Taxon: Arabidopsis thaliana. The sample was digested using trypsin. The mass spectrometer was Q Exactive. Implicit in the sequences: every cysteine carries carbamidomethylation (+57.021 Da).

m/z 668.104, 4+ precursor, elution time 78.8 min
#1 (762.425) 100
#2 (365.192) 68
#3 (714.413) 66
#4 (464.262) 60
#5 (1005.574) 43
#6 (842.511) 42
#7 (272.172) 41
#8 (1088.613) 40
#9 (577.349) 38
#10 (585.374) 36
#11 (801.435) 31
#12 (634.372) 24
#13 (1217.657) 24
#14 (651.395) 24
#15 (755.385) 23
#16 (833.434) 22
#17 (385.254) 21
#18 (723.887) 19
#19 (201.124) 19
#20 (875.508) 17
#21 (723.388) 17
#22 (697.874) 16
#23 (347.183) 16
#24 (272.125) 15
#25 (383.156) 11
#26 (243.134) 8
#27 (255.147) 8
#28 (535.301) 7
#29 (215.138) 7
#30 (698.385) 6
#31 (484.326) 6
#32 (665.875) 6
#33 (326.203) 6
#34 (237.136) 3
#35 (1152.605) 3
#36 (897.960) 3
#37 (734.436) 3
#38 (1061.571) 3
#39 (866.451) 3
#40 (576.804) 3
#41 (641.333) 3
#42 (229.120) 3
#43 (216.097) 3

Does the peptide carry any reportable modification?
Yes, it bears oxidation on M15.

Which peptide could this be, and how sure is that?
NLHVLGQIEGVDLEM[Oxidation]YKETVLPR (near certain)

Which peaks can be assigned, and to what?
201.124 → int(TV)
215.138 → int(IE-CO)
229.120 → int(DL)
237.136 → int(HV)
243.134 → int(IE)
255.147 → y2-NH3
272.125 → int(GVD)
272.172 → y2
347.183 → b3-H2O
365.192 → b3
385.254 → y3
464.262 → b4
484.326 → y4
576.804 → y9^2
577.349 → b5
585.374 → y5
634.372 → b6
641.333 → y10^2
665.875 → y11-CH4SO^2
697.874 → y11^2
714.413 → y6
723.388 → y12-CH4SO^2
723.887 → y12-CH4SO^2+i
734.436 → a7
755.385 → y12^2
762.425 → b7
801.435 → y14-CH4SO^2
833.434 → y14^2
842.511 → y7
875.508 → b8
897.960 → y15^2
1005.574 → y8
1061.571 → b10
1088.613 → y9-CH4SO
1152.605 → y9
1217.657 → y10-CH4SO

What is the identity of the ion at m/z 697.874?
The peak at m/z 697.874 is y11^2: the last 11 residues (LEMYKETVLPR), charge 2+.

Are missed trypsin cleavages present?
Yes, 1; the enzyme did not cut after K17.